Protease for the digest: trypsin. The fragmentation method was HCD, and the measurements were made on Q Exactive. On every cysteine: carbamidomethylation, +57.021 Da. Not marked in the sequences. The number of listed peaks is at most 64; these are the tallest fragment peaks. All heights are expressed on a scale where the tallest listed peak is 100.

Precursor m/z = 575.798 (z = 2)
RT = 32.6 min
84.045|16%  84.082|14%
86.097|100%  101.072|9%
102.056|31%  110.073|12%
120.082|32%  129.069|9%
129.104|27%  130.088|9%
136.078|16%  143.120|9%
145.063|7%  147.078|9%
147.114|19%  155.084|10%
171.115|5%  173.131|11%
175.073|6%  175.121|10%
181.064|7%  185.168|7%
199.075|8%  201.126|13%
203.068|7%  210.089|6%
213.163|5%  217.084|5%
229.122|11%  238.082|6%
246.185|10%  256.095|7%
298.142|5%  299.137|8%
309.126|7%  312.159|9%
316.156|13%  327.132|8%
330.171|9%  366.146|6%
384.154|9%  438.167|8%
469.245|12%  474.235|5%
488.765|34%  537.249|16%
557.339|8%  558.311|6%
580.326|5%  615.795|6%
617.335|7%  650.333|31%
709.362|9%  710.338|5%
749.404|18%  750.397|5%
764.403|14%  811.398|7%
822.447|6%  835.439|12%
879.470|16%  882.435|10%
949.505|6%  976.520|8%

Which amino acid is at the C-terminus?
Lysine [K].

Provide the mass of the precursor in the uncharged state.
1149.581 Da, the result of (m/z minus 1.00728) times 2.

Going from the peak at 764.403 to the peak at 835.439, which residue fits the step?
Gap of 71.036 observed, consistent with residue mass 71.037 for alanine (A).

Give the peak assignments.
y1 147.114, y6 617.335, y7 764.403, y8 835.439, b2 203.068, b3 316.156, y1-18 129.104, y1-17 130.088, y2-17 201.126, b3-18 298.142, a2 175.073, imm. K-17 84.082, imm. L/I 86.097, imm. F 120.082

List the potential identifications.
SDLAFNGDLAK - very high, 99%

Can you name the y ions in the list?
y1, y6, y7 and y8.